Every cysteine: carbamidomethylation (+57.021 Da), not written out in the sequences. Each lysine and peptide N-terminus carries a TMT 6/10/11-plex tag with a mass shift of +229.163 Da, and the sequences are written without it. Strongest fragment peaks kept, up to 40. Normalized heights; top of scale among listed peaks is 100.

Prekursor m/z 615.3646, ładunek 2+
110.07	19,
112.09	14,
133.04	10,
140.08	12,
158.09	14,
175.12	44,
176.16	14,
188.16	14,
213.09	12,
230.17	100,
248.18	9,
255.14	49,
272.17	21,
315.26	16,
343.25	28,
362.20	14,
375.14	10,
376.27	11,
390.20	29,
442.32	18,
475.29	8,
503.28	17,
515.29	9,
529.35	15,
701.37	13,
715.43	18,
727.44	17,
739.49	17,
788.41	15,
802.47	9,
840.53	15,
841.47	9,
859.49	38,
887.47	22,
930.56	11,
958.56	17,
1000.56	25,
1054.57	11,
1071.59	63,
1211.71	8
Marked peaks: 175.12 y1, 701.37 y6, 788.41 y7, 887.47 y8, 343.25 b1, 442.32 b2, 529.35 b3, 739.49 b5, 158.09 y1-NH3, 375.14 y3-NH3, 315.26 a1, 112.09 immonium R-NH3, 133.04 immonium C(cam), 230.17 cleaved tag
First choice: LVSPIVCGR (confident)
Modifications: only the fixed ones | Molecular formula: C51[13C]4H97N14[15N]O14S | Theoretical neutral mass: 1228.7165 Da | Explained intensity: 41% | From protein: MAM domain-containing protein (NEMVEDRAFT_v1g199073, A7RM00) | Residues: 287-295 | Taxon: Nematostella vectensis | Residues whose order the peaks leave open: P4-I5, V6-G8

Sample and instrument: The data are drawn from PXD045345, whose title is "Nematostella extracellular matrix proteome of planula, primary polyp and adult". Taxon: Nematostella vectensis. Conditions of this sample: material: decellularized mesoglea (extracellular matrix). Digested with trypsin. The mass spectrometer was Q Exactive.